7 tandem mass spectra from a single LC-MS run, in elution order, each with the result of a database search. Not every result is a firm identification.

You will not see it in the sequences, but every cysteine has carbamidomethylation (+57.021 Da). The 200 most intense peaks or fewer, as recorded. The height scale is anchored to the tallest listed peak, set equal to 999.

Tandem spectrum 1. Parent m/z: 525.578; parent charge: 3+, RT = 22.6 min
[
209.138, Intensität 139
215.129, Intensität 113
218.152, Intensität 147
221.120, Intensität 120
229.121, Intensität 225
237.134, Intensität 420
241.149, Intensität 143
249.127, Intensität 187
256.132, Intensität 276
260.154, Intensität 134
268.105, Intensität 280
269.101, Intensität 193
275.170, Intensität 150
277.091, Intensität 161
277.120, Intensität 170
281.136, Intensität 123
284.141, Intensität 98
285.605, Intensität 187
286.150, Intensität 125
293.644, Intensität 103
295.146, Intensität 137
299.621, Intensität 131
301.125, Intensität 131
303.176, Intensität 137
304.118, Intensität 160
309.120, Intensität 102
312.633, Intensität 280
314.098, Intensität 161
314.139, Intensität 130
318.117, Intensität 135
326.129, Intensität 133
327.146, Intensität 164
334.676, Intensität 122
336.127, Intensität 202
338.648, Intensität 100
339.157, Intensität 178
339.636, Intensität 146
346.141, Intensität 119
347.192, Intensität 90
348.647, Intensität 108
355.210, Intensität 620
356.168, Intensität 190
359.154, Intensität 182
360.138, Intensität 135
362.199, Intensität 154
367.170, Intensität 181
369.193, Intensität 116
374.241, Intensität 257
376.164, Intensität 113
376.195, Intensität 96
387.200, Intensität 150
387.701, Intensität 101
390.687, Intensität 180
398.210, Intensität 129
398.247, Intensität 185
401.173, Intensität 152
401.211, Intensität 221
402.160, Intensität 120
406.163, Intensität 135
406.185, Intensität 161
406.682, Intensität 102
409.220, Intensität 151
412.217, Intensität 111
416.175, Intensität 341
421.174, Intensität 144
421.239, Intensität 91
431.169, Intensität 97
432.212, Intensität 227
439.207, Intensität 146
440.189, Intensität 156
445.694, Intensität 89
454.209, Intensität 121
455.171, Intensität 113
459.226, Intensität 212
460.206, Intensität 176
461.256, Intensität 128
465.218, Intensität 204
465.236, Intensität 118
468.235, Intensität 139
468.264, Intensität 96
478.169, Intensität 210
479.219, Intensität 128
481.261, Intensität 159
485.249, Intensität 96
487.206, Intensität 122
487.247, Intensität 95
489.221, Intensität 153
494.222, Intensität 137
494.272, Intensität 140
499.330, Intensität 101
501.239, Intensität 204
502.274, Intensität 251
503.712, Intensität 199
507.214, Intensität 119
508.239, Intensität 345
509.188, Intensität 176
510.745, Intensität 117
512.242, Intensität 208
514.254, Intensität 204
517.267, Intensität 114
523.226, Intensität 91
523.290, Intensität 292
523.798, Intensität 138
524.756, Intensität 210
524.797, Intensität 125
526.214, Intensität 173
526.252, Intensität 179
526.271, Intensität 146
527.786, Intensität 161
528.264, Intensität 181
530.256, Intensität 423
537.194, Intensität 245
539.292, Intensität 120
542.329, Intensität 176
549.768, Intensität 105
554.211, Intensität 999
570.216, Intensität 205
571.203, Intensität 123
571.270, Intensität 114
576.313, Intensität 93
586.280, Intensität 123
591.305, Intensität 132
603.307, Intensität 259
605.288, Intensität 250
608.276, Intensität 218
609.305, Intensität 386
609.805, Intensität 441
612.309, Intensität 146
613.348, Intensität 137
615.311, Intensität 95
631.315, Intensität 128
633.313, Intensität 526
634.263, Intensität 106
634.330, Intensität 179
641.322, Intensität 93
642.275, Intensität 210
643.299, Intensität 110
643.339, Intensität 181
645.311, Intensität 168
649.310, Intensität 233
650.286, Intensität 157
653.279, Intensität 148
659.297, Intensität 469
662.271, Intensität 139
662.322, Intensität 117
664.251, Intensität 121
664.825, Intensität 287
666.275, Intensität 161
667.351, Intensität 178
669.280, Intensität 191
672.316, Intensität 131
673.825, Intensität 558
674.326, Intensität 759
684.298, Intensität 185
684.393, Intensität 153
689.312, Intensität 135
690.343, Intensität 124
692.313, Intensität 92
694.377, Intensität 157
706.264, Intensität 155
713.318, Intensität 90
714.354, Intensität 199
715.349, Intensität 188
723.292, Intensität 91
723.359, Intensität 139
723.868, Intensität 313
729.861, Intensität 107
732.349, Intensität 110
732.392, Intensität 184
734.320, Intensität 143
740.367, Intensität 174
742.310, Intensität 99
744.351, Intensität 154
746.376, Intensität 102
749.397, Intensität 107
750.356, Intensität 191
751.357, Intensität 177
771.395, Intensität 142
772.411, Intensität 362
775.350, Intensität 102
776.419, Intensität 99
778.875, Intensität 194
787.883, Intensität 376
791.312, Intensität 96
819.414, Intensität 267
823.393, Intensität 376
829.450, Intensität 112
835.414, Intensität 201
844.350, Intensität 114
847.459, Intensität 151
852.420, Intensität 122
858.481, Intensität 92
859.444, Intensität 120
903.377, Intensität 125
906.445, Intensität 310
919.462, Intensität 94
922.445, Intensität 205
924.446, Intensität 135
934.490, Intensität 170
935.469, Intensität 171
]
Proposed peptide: GHMNNVSSVM[Oxidation]FHAK
P(correct): 0.70
Not ruled out: GHM[Oxidation]NNVSSVMFHAK - 0.30
Same sequence; the site is what is uncertain.
Precursor neutral mass: 1573.712 Da
Assigned peaks under the best match:
218.15 y2
269.10 b5-NH3^2+
326.13 b3
327.15 b6^2+
355.21 y3
485.25 y4-NH3
502.27 y4
537.19 b5-NH3
554.21 b5
649.31 y5
653.28 b6
723.29 b7-NH3
750.36 y13-H2O^2+
835.41 y7
922.45 y8

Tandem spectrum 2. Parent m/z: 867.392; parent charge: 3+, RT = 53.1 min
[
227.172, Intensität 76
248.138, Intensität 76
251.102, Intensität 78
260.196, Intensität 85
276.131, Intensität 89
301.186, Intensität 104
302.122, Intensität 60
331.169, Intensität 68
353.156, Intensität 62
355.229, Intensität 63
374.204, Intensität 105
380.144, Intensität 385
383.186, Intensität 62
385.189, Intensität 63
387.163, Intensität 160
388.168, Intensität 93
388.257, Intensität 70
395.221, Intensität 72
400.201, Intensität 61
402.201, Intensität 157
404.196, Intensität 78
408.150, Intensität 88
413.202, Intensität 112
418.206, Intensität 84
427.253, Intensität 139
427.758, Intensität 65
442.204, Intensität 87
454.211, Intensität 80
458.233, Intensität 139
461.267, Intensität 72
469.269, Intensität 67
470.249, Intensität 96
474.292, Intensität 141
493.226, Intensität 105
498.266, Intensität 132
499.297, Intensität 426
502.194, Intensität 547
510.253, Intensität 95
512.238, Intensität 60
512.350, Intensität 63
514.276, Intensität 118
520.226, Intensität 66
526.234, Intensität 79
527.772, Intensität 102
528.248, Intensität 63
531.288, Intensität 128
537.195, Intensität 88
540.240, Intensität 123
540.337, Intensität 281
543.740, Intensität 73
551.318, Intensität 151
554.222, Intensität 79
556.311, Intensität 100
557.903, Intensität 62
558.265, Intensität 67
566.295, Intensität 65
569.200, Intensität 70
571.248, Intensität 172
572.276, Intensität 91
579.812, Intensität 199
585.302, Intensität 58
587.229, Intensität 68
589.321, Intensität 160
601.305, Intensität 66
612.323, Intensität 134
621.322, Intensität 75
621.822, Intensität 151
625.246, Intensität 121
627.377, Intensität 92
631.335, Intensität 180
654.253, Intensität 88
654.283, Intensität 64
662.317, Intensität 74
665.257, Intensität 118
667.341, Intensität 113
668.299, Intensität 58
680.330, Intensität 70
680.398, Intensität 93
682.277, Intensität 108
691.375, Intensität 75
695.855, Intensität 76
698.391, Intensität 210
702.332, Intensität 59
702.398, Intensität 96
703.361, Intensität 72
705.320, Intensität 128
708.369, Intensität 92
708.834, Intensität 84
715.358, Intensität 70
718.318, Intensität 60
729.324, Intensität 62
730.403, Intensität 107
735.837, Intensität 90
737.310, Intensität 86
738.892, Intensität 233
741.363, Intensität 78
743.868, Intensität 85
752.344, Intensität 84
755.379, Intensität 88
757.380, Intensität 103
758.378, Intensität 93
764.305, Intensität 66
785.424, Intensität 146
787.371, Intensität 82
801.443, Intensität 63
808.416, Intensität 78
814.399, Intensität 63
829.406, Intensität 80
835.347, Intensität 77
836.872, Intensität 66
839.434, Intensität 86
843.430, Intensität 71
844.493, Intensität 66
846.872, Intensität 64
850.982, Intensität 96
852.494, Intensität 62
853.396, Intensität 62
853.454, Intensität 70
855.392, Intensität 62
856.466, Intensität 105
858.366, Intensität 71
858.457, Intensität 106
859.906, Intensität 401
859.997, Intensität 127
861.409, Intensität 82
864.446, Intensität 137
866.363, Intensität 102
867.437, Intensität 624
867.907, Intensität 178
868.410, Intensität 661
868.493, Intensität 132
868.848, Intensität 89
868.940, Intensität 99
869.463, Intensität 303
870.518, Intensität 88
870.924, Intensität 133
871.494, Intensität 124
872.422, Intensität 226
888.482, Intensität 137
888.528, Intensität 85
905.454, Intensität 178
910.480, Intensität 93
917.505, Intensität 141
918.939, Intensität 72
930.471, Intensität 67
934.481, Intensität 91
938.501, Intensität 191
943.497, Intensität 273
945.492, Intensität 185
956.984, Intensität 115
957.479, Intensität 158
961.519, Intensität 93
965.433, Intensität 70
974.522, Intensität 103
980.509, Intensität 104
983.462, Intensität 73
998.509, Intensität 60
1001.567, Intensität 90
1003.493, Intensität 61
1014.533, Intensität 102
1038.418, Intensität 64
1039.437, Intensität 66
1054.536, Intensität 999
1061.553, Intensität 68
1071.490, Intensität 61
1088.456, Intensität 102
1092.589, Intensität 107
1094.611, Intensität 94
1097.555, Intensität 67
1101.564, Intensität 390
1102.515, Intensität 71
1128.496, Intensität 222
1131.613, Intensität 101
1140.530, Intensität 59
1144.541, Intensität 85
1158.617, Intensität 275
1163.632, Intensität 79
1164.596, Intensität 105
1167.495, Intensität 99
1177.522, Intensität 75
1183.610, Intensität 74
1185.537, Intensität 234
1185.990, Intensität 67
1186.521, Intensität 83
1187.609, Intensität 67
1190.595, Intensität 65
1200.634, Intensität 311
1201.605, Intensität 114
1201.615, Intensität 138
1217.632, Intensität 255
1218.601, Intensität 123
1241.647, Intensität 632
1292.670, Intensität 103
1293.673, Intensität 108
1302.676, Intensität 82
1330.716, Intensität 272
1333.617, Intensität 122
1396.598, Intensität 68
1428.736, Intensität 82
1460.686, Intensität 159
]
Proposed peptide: DSPIYESM[Oxidation]VECDPSGPLM[Oxidation]VNVTK
P(correct): 0.90
Not ruled out: none in contention
Chemical formula: C109H174N26O41S3; Theoretical neutral mass: 2599.1492 Da; Share of listed intensity explained: 6%; Cleavages seen: 8 of 22; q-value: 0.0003; Precursor neutral mass: 2599.154 Da
Assigned peaks:
413.20 b4
461.27 y4
531.29 y10^2+
558.27 b5-H2O
579.81 y11^2+
705.32 b6
708.83 y13-NH3^2+
917.51 y8
974.52 y9
1061.55 y10
1094.61 y11-CH4SO
1158.62 y11
1167.50 b10

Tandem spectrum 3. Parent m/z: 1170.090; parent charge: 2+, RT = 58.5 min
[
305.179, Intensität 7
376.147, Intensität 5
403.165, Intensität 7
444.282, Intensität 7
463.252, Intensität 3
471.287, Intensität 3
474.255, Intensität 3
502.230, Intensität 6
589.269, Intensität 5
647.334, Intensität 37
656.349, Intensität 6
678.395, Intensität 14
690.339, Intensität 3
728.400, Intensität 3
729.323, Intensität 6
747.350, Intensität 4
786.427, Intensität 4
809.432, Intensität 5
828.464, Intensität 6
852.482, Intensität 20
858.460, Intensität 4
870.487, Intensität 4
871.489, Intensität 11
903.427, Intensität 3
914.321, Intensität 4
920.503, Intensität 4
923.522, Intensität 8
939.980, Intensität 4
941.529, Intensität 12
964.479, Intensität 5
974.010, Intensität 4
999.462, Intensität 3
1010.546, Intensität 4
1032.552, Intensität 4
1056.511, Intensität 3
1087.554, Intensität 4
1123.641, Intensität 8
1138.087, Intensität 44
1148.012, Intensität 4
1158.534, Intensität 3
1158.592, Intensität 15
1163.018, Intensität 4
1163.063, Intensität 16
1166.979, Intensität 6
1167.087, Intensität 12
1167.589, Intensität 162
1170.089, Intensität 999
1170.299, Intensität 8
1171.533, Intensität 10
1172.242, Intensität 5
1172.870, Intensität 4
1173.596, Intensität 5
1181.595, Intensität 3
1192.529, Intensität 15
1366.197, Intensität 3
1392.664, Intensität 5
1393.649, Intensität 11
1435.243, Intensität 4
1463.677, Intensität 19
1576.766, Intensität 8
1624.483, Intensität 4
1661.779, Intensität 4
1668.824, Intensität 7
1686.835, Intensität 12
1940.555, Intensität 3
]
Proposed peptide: [Acetyl]-AAAM[Oxidation]VSSAGGLLAM[Oxidation]LNEPHPSLK
P(correct): 0.90
Not ruled out: none in contention
Chemical formula: C100H167N27O33S2; Theoretical neutral mass: 2338.1661 Da; Share of listed intensity explained: 68%; Cleavages seen: 8 of 22; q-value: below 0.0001; Precursor neutral mass: 2338.165 Da
Assigned peaks:
403.17 b4
444.28 y4
502.23 b5
589.27 b6
678.40 y6
729.32 b8-H2O
747.35 b8
1087.55 b12
1138.09 parent-CH4SO^2+
1158.59 b13
1170.09 parent^2+
1181.60 y10
1661.78 b17

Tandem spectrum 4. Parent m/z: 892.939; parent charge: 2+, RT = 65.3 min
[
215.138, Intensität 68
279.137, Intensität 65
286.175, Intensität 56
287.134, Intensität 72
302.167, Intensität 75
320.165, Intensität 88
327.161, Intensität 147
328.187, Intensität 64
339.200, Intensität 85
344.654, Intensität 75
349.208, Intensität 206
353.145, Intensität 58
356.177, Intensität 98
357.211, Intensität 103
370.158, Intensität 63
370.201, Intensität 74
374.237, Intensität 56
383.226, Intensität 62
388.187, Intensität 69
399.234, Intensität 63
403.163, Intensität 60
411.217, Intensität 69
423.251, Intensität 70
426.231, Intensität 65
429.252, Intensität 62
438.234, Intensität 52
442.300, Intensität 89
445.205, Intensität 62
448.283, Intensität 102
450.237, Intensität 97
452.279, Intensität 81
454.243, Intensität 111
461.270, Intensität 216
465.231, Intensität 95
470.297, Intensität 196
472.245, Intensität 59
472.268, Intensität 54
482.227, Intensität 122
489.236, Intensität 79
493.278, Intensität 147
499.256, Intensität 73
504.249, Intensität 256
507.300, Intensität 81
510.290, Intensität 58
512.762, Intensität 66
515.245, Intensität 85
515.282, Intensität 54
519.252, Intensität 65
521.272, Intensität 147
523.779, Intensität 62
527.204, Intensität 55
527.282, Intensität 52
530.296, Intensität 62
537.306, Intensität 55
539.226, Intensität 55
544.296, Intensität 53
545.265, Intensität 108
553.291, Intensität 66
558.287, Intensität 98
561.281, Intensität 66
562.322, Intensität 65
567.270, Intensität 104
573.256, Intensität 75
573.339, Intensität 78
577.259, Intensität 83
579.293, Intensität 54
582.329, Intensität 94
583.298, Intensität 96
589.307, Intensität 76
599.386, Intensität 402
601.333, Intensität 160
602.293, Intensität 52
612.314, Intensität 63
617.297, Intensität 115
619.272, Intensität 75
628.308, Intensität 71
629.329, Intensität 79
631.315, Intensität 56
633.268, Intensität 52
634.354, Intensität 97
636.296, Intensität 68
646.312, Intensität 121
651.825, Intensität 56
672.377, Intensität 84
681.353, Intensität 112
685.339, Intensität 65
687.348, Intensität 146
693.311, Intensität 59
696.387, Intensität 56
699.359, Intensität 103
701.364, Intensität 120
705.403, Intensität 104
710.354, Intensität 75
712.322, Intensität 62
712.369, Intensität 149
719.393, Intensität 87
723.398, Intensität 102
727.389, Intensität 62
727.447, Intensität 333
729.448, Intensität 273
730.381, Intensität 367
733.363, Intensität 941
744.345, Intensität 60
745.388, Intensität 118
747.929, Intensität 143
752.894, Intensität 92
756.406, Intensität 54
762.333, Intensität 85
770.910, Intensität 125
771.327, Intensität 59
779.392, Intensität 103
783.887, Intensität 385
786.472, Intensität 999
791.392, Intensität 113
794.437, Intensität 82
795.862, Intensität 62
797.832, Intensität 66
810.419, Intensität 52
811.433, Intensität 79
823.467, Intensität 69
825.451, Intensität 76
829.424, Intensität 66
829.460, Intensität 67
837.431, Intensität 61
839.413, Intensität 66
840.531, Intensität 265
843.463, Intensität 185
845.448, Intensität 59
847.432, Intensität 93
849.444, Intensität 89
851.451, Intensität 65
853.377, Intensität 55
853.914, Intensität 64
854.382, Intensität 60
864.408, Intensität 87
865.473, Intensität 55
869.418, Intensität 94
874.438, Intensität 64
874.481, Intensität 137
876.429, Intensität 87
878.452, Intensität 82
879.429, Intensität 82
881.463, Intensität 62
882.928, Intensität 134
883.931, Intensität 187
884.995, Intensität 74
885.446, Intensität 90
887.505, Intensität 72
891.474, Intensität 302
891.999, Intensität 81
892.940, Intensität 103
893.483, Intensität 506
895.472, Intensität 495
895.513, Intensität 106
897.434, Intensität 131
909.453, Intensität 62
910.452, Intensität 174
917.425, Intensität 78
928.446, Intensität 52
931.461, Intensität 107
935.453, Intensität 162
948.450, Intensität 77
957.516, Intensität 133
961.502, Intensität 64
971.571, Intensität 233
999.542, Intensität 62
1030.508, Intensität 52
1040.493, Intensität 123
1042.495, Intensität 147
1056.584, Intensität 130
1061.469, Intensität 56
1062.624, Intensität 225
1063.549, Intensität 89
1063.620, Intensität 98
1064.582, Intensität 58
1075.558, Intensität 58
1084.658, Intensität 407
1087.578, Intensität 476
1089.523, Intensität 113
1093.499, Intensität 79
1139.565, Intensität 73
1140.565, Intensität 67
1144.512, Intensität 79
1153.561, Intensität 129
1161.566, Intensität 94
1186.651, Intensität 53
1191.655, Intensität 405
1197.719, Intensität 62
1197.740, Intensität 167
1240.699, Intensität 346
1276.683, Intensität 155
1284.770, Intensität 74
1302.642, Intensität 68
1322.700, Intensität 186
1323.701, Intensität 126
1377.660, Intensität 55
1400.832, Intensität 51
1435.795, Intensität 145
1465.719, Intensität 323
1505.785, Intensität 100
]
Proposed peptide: AFTPTQVMGM[Oxidation]MLSNLK
P(correct): 0.45
Not ruled out: AFTPTQVM[Oxidation]GMMLSNLK - 0.35; AFTPTQVMGMM[Oxidation]LSNLK - 0.05
Same sequence; the site is what is uncertain.
Precursor neutral mass: 1783.863 Da
Assigned peaks under the best match:
357.21 y3-NH3
374.24 y3
461.27 y4
561.28 y10-H2O^2+
628.31 b6-H2O
646.31 b6
701.36 y13-CH4SO^2+
705.40 y6
733.36 y13^2+
745.39 b7
783.89 y14^2+
845.45 y8-CH4SO
876.43 b8
883.93 parent-H2O^2+
892.94 parent^2+
909.45 y8
1040.49 y9
1075.56 y10-CH4SO
1139.57 y10
1140.57 y10 13C
1465.72 y13

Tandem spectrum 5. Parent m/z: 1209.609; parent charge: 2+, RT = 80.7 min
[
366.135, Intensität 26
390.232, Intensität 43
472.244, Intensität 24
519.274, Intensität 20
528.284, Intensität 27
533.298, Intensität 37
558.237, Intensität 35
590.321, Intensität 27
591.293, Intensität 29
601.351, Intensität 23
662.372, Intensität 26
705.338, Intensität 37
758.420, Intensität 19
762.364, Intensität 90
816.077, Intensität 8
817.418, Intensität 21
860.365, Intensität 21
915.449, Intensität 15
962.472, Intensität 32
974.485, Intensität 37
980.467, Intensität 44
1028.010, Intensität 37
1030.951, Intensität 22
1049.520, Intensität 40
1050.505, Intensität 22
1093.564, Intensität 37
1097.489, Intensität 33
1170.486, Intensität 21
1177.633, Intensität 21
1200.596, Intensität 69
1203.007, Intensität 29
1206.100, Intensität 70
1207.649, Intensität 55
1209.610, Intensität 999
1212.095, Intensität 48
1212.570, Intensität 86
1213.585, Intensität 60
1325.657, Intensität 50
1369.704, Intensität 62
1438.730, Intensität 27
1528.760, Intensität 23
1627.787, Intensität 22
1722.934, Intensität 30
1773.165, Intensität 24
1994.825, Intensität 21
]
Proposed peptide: YAM[Oxidation]DLSGLLLLYSSLGDAEGVSK
P(correct): 0.90
Not ruled out: none in contention
Chemical formula: C107H172N24O37S; Theoretical neutral mass: 2417.2036 Da; Share of listed intensity explained: 65%; Cleavages seen: 10 of 22; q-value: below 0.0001; Precursor neutral mass: 2417.203 Da
Assigned peaks:
390.23 y4
519.27 y5
590.32 y6
705.34 y7
762.36 y8
962.47 y10
980.47 b9
1049.52 y11
1093.56 b10
1200.60 parent-H2O^2+
1209.61 parent^2+
1212.57 y12
1325.66 y13
1369.70 b12
1438.73 y14

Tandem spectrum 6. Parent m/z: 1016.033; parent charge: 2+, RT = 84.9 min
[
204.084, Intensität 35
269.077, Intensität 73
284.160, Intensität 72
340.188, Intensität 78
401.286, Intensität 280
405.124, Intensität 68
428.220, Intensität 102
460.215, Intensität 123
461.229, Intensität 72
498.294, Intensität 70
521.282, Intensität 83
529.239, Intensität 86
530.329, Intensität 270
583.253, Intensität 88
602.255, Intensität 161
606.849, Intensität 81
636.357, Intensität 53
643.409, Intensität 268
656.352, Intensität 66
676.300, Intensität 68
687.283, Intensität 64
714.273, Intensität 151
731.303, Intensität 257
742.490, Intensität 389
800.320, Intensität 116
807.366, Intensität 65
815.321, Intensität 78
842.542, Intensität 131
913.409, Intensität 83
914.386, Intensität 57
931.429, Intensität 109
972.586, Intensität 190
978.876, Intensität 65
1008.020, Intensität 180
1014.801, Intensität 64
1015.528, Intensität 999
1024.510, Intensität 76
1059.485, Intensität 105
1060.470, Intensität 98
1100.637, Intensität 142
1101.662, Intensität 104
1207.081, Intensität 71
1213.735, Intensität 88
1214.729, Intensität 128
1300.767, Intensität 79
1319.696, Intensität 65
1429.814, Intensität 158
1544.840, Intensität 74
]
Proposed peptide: VSDWNESLQMVVLELIR
P(correct): 0.99
Not ruled out: none in contention
Chemical formula: C90H147N23O28S; Theoretical neutral mass: 2030.0507 Da; Share of listed intensity explained: 47%; Cleavages seen: 9 of 16; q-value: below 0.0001; Precursor neutral mass: 2030.051 Da
Assigned peaks:
401.29 y3
530.33 y4
602.26 b5
643.41 y5
714.27 b6-NH3
731.30 b6
742.49 y6
800.32 b7-H2O
913.41 b8-H2O
914.39 b8-NH3
931.43 b8
972.59 y8
1059.49 b9
1100.64 y9
1213.74 y10
1214.73 y10 13C
1300.77 y11
1429.81 y12

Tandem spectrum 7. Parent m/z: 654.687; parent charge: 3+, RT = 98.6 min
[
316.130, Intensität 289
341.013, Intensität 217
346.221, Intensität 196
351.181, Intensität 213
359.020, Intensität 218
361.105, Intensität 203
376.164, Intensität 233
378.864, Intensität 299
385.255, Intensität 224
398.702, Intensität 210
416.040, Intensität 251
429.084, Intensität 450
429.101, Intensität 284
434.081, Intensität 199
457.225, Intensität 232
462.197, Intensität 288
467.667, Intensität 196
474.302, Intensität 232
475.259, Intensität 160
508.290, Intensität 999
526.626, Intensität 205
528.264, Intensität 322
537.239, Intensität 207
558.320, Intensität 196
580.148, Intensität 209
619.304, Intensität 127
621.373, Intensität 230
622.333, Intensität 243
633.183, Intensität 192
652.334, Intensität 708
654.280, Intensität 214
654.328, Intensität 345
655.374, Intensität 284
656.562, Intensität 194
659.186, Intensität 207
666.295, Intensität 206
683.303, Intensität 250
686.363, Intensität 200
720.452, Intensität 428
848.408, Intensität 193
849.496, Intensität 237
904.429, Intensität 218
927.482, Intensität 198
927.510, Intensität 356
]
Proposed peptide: QEGWVTLLWEVLGYLR
P(correct): 0.90
Not ruled out: none in contention
Chemical formula: C94H140N22O24; Theoretical neutral mass: 1961.0411 Da; Share of listed intensity explained: 20%; Cleavages seen: 5 of 15; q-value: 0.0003; Precursor neutral mass: 1961.039 Da
Assigned peaks:
508.29 y4
621.37 y5
683.30 b6-H2O
720.45 y6
849.50 y7
927.48 b8

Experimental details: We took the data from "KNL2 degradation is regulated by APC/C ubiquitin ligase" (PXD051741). The sample was prepared from Arabidopsis thaliana. The study asks how the kinetochore protein KNL2 is degraded in Arabidopsis and tests the role of the APC/C ubiquitin ligase. Tagged KNL2 was affinity-purified from Arabidopsis suspension cells, and the co-purified proteins were identified by gel-based LC-MS/MS to find interaction partners, including ubiquitin-pathway proteins. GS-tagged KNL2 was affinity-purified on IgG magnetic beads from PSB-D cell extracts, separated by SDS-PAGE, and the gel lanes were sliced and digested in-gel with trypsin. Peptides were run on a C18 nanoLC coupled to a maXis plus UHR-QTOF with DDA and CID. Sample conditions: extract: IgG bead affinity purification, in-gel tryptic digest. Digest: trypsin. For these measurements the instrument was maXis.